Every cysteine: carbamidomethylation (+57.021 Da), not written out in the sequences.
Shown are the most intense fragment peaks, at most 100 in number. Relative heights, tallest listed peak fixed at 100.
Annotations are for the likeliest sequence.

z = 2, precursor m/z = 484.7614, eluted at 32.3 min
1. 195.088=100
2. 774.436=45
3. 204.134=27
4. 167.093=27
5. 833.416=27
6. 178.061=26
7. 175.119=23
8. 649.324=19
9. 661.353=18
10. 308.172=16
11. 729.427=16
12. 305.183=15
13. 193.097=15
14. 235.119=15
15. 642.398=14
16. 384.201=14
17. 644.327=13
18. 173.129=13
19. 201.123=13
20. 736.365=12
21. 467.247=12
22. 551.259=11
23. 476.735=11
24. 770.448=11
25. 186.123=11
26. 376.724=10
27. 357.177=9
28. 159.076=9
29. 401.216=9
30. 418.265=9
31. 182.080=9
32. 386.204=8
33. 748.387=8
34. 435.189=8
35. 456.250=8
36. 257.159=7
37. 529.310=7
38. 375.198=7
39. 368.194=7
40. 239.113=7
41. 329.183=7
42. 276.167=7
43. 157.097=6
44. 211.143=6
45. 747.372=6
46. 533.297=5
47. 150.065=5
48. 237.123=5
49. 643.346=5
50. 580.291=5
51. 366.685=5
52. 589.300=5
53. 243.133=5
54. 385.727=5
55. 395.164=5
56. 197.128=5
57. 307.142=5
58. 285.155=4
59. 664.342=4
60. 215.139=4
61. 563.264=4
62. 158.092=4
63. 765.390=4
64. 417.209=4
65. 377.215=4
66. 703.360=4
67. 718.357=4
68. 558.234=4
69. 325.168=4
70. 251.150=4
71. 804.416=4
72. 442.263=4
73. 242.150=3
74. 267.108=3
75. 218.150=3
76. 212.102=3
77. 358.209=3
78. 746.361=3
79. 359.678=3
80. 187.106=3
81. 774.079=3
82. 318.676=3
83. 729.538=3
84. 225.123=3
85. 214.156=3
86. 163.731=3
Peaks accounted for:
m/z 204.134: y2
m/z 305.183: y3
m/z 418.265: y4
m/z 533.297: y5
m/z 661.353: y6
m/z 774.436: y7
m/z 456.250: y8 2+
m/z 195.088: b2
m/z 308.172: b3
m/z 551.259: b5
m/z 664.342: b6
m/z 765.390: b7
m/z 186.123: y2-H2O
m/z 187.106: y2-NH3
m/z 201.123: y4-NH3 2+
m/z 643.346: y6-H2O
m/z 644.327: y6-NH3
m/z 747.372: b7-H2O
m/z 167.093: a2
m/z 357.177: int. IQD
Putative peptide: GHIQDLTGK (prob. 99%)
Modifications: none
Chemical formula: C41H69N13O14
Explained intensity: 42%
Bond coverage: 7 of 8
Species: Aquifex aeolicus
Observed mass: 967.508 Da
Residues whose order the peaks leave open: G8-K9

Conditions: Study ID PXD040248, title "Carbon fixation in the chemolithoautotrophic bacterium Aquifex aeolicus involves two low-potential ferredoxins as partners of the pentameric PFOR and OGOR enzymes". Taxonomy: Aquifex aeolicus. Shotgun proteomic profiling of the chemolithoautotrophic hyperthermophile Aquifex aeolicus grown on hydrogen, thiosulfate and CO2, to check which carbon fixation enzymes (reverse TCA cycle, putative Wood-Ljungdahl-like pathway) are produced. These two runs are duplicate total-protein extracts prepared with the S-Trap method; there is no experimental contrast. Sample conditions: strain: VF5; material: cells; medium: SME mineral medium with thiosulfate under H2/CO2; time: late exponential phase; extract: total protein extract (5% SDS), S-Trap digestion. Digestion protease: trypsin. The peptide ions were fragmented by HCD; the mass spectrometer was Q Exactive.